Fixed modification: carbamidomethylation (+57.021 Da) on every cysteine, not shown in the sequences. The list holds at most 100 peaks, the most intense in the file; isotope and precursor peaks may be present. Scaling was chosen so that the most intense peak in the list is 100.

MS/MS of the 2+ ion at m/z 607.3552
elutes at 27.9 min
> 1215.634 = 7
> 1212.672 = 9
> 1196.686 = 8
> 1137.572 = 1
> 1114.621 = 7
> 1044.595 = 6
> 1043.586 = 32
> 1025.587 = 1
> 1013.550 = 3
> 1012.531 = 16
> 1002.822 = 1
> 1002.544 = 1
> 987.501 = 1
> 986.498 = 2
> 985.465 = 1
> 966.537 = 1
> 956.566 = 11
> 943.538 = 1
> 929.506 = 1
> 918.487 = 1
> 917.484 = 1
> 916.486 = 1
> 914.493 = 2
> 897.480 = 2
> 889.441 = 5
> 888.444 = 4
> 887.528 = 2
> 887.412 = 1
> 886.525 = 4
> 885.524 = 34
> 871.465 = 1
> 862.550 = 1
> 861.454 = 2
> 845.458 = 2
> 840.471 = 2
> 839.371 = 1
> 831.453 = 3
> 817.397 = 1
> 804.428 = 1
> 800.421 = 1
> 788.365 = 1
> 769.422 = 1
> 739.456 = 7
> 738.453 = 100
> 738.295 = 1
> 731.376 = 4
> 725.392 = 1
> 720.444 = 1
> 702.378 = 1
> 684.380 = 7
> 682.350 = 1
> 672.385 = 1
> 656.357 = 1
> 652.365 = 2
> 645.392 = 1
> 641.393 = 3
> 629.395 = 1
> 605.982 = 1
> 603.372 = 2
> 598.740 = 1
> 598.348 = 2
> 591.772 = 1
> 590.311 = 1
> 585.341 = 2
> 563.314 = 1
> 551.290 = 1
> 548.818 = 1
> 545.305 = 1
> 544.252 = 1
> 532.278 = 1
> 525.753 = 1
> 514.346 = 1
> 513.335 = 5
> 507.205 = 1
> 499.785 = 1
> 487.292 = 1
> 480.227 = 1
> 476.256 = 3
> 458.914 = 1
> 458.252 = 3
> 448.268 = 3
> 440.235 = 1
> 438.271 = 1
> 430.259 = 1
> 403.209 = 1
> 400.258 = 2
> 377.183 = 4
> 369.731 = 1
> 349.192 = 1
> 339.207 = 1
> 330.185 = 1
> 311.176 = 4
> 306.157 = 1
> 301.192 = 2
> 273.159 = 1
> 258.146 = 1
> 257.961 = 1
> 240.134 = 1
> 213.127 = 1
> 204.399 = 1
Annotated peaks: 301.192: y3+ | 400.258: y4+ | 513.335: y5+ | 641.393: y6+ | 738.453: y7+ | 369.731: y7++ | 885.524: y8+ | 956.566: y9+ | 1043.586: y10+ | 1114.621: y11+ | 258.146: b3+ | 476.256: b5+ | 1025.587: y10-H2O+ | 548.818: y11-H2O++ | 240.134: b3-H2O+ | 311.176: b4-H2O+ | 598.348: prec-H2O++ | 339.207: int. PQL | 377.183: int. ASAF | 438.271: int. PQLV | 739.456: y7+ 13C | 886.525: y8+ 13C | 887.528: y8+ 13C2 | 1044.595: y10+ 13C
Candidates, best first:
#1 VASAFPQLVGPK (confidence 99%)
Cleavages seen: 9 of 11; Order not shown by the fragments: G10-K12

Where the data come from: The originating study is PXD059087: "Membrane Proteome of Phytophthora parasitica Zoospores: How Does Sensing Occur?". Derived from Phytophthora nicotianae. Conditions of this sample: material: zoospore flagella membrane fraction; time: zoospore stage; medium: V8 liquid medium, then 2% water agar for 7 days, zoospores released in water; extract: membrane-enriched (Mem-PER), SDS-PAGE gel band in-gel tryptic digest. The digest was prepared with trypsin. The spectra were recorded on timsTOF Pro.